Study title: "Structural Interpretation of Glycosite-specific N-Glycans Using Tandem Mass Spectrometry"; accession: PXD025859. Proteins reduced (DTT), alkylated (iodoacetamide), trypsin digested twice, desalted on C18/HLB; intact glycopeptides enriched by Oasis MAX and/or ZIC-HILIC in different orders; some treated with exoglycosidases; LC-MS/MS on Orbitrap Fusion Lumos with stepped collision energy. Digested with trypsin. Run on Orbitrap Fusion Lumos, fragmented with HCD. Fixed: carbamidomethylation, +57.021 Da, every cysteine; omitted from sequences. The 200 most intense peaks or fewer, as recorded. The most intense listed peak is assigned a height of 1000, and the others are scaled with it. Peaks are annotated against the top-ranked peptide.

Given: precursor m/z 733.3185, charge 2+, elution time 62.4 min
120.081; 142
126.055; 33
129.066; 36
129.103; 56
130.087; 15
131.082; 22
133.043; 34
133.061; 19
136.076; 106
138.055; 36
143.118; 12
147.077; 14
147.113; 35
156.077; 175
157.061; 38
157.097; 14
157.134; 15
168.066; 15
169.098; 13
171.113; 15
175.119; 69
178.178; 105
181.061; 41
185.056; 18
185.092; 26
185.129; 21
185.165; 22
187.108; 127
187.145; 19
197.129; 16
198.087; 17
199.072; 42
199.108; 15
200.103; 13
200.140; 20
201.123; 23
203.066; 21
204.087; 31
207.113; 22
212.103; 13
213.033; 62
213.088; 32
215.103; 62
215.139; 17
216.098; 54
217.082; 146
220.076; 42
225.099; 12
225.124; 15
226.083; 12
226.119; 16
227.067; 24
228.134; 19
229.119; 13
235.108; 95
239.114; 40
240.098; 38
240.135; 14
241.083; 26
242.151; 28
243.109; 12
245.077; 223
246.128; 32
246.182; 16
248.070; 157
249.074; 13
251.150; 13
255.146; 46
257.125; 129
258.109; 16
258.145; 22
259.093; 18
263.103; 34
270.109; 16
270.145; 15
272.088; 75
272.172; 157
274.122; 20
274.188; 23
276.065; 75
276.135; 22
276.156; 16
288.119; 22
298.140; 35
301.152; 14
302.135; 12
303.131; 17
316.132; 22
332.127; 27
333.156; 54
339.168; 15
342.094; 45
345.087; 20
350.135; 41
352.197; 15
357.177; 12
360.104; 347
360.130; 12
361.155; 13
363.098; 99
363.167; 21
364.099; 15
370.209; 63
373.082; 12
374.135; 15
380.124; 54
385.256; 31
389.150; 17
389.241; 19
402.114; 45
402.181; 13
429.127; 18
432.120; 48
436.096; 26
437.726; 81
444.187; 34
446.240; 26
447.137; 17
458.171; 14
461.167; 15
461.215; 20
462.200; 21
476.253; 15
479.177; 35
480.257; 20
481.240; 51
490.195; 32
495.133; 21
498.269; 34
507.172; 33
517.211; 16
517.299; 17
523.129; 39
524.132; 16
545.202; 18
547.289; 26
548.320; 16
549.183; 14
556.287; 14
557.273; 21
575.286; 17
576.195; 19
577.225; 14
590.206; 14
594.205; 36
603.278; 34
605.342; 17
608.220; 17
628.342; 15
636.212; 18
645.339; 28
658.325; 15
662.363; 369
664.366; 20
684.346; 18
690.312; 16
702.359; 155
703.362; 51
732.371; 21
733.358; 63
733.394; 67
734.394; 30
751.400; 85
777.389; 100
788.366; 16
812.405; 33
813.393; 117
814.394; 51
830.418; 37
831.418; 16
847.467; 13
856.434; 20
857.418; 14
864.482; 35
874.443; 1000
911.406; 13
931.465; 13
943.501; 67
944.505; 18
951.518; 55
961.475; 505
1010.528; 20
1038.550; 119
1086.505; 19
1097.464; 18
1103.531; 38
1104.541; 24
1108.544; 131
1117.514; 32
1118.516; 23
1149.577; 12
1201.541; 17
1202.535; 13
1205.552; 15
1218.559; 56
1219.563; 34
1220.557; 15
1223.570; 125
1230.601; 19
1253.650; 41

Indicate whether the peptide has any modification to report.
Nope.

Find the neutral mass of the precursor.
1464.622 Da, obtained as 2 × (m/z − 1.00728).

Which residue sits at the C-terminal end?
Histidine, written H.

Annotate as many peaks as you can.
156.08  y1
257.13  y2
370.21  y3
498.27  y4
645.34  y5
702.36  y6
830.42  y7
943.50  y8
1103.53  y9
1218.56  y10
248.07  b2
363.10  b3
523.13  b4
636.21  b5
239.11  y2-18
352.20  y3-18
480.26  y4-18
481.24  y4-17
684.35  y6-18
812.41  y7-18
813.39  y7-17
1086.51  y9-17
1201.54  y10-17
345.09  b3-18
220.08  a2
495.13  a4
608.22  a5
333.16  int QGF
389.15  int DCL
402.18  int CLQ
436.10  int CDC
446.24  int LQGF
461.22  int QGFQ
517.21  int DCLQ
549.18  int CDCL
120.08  Imm-F
133.04  Imm-C(cam)
249.07  b2 isotope
364.10  b3 isotope
524.13  b4 isotope
703.36  y6 isotope
814.39  y7-17 isotope
831.42  y7 isotope
944.51  y8 isotope
1104.54  y9 isotope
1202.54  y10-17 isotope
1219.56  y10 isotope
1220.56  y10 2nd isotope

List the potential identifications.
SCDCLQGFQLTH
Chance of being right: 99%

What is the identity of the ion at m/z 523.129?
The signal at m/z 523.129 corresponds to b4, namely the first 4 residues (SCDC), charge 1+.

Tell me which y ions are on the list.
y1, y2, y3, y4, y5, y6, y7, y8, y9 and y10.